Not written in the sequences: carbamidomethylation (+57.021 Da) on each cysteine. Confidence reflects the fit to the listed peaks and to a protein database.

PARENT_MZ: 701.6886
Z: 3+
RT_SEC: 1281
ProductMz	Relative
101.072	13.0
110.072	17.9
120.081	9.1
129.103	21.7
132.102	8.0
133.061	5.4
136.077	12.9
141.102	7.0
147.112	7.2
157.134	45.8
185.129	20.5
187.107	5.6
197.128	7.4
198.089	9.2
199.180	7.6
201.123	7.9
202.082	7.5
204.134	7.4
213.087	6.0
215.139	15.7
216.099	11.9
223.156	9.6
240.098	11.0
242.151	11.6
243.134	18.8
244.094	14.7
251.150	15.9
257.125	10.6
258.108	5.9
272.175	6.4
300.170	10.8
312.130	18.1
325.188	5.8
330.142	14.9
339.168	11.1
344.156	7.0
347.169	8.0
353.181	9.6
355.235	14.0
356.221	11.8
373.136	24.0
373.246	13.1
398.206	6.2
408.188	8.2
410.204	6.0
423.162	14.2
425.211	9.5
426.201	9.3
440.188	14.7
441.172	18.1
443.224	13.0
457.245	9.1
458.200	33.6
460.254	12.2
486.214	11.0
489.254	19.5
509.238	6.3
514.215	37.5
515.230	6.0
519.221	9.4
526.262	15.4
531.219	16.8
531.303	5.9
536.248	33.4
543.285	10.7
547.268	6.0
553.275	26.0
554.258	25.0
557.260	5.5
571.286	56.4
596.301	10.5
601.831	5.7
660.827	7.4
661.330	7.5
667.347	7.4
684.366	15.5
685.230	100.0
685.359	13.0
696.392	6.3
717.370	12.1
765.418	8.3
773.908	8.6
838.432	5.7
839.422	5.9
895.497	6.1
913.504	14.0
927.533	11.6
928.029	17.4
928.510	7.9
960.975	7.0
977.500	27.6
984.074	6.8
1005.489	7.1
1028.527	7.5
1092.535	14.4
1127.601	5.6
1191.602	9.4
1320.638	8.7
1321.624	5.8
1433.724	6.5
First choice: ALDQEIIEVDPDTKEM[Oxidation]LK, very high, 99%
Theoretical neutral mass: 2102.0453 Da; Error: -0.6 ppm; Matched intensity: 22%; Cleavages seen: 10 of 17; Taxon: Homo sapiens; Termini: one end was not made by the enzyme; Order not shown by the fragments: A1-L2, D3-Q4, P11-D12, T13-L17
Assigned peaks:
m/z 157.134: a2
m/z 977.500: y8
m/z 129.103: y1-H2O
m/z 185.129: b2
m/z 489.254: y8 2+
m/z 1092.535: y9
m/z 913.504: y8-CH4SO
m/z 101.072: Imm-Q
m/z 717.370: y12 2+
m/z 596.301: y10 2+
m/z 1191.602: y10
m/z 1320.638: y11
m/z 773.908: y13 2+
m/z 765.418: y6
m/z 661.330: y11 2+ iso1
m/z 1028.527: y9-CH4SO
m/z 660.827: y11 2+
m/z 147.112: y1
m/z 1433.724: y12
m/z 410.204: b4-H2O
m/z 1321.624: b12-NH3
m/z 838.432: y14 2+
m/z 1127.601: y10-CH4SO
m/z 557.260: b5

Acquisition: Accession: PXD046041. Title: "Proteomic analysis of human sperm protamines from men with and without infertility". Sampled organism(s): Homo sapiens. Hypotonic sperm lysis, reduction/alkylation, HCl acid extraction and TCA precipitation of protamines; SDS-PAGE protamine 1/2 bands digested with trypsin, chymotrypsin or elastase; nanoLC C18 30 min gradient, Orbitrap Fusion Lumos data-dependent MS/MS. Sample details: material: sperm; extract: acid-extracted protamines, gel bands of protamine 1 and 2. Proteolysis: trypsin. Data were collected on Orbitrap Fusion Lumos.